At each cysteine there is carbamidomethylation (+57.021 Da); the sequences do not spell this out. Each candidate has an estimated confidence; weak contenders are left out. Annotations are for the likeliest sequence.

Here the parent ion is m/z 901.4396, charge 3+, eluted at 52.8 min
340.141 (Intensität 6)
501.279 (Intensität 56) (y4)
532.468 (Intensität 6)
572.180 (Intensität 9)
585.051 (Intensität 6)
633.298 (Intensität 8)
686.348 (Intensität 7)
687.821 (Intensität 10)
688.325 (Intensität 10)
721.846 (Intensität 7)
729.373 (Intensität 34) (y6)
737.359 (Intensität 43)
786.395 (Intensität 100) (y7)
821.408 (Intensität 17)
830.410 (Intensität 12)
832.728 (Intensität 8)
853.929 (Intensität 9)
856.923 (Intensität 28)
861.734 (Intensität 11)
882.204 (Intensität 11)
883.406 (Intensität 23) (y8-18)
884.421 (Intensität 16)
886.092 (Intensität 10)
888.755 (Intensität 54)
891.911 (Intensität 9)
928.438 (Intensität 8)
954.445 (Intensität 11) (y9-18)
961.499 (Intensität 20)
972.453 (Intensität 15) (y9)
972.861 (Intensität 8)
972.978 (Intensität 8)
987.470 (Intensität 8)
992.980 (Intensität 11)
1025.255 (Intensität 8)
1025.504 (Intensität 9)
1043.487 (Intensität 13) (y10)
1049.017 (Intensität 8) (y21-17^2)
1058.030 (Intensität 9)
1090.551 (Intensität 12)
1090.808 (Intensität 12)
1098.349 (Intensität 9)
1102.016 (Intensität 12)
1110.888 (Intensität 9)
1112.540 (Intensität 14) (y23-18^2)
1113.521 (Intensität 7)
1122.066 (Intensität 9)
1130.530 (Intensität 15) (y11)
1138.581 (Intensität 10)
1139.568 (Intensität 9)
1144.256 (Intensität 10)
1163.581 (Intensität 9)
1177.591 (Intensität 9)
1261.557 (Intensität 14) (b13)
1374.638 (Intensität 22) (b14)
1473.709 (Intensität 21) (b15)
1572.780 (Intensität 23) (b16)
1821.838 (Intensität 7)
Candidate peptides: {"N(deam)MITGAAQMDGGILVVSAADGPMPQTR": "moderate", "NMITGAAQ(deam)MDGGILVVSAADGPMPQTR": "very low"}
Too few site-determining ions to place the modification firmly.
Taxon: Staphylococcus aureus

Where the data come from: Sample origin: Staphylococcus aureus. The sample: strain: USA300 JE2; material: cells; medium: tryptic soy agar with 100 mM MgCl2; time: 24 h growth; extract: streptavidin enrichment of probe-labelled proteins. Proteins were proteolysed with trypsin. Instrument: LTQ Orbitrap; fragmentation: CID.